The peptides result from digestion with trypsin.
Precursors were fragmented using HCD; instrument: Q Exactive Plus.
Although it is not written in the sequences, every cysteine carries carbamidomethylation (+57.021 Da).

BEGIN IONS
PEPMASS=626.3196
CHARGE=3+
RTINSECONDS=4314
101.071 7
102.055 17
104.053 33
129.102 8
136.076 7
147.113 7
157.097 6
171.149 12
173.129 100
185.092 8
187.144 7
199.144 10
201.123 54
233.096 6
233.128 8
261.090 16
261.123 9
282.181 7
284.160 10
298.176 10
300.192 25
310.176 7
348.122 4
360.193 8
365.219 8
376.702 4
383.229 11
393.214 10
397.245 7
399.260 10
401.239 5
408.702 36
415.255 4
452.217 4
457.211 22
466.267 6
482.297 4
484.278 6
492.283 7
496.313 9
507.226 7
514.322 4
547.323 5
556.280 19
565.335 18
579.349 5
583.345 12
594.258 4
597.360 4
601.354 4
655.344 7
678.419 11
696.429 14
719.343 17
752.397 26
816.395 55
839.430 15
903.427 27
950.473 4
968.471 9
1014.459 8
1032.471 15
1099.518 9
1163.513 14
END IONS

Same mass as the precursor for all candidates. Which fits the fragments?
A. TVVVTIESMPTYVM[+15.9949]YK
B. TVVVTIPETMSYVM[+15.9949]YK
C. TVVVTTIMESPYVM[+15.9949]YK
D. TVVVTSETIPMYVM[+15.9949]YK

Selected: C, TVVVTTIMESPYVM[+15.9949]YK. How many b and y ions match? 8 for A, 8 for B, 15 for C and 8 for D.

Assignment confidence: 99%
Labelled peaks:
102.055 → immonium E
104.053 → immonium M
129.102 → y1-H2O
136.076 → immonium Y
147.113 → y1
157.097 → internal SP-CO
171.149 → internal VV-CO
173.129 → a2
185.092 → internal SP
199.144 → internal VV
201.123 → b2
233.096 → internal ME-CO
233.128 → internal PY-CO
261.090 → internal ME
261.123 → internal PY
282.181 → b3-H2O
300.192 → b3
310.176 → y2
348.122 → internal MES
360.193 → internal PYV
376.702 → y6-CH4SO^2
393.214 → y3-CH4SO
399.260 → b4
401.239 → internal VVTT
408.702 → y6^2
415.255 → internal VTTI
452.217 → y7^2
457.211 → y3
482.297 → b5-H2O
492.283 → y4-CH4SO
507.226 → internal PYVM[+15.9949]
556.280 → y4
583.345 → b6-H2O
601.354 → b6
655.344 → y5-CH4SO
696.429 → b7-H2O
719.343 → y5
752.397 → y6-CH4SO
816.395 → y6
839.430 → y7-CH4SO
903.427 → y7
968.471 → y8-CH4SO
1014.459 → y8-H2O
1032.471 → y8
1099.518 → y9-CH4SO
1163.513 → y9